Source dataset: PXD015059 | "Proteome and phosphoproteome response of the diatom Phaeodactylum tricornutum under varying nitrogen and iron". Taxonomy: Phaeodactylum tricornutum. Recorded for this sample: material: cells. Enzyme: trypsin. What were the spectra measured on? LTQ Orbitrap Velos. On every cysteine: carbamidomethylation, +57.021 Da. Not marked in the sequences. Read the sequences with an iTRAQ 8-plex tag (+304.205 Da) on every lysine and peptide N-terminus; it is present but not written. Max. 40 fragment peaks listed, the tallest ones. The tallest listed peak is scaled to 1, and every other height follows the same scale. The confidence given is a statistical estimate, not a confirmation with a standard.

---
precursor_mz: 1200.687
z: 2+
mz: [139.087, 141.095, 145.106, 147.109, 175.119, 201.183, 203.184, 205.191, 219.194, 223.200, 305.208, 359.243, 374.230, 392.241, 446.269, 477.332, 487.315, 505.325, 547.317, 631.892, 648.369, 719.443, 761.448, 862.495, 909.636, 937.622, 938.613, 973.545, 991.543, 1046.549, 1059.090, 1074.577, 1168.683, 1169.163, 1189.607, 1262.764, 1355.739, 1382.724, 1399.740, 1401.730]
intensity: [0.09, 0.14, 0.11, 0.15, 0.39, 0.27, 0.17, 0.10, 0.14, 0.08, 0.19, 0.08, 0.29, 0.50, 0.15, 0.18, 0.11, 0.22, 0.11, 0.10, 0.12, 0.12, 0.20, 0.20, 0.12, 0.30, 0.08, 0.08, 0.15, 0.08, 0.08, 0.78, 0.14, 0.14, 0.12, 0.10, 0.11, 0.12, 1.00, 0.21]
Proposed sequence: SLKPLDM[Oxidation]ETITTSLAR 0.99
Molecular formula: C90[13C]14H182N26[15N]2O33S | Intensity explained: 62% | Backbone bonds with an ion: 11 of 15 | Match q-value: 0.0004 | Source protein: Transketolase-like pyrimidine-binding domain-containing protein (PTTT1_LOCUS10508, A0A8J9SH34) | Organism: Phaeodactylum tricornutum | Neutral mass: 2399.359 Da | Residues whose order the peaks leave open: P4-M7, L14-A15
Peak labels:
- y1, 175.12
- y3, 359.24
- b1, 392.24
- y4, 446.27
- a2, 477.33
- b2-18, 487.32
- b2, 505.33
- y5, 547.32
- y6, 648.37
- y7, 761.45
- y8, 862.50
- a3, 909.64
- b3, 937.62
- y9, 991.54
- y10-64, 1074.58
- precursor-64^2+, 1168.68
- y11-64, 1189.61
- y13-64, 1399.74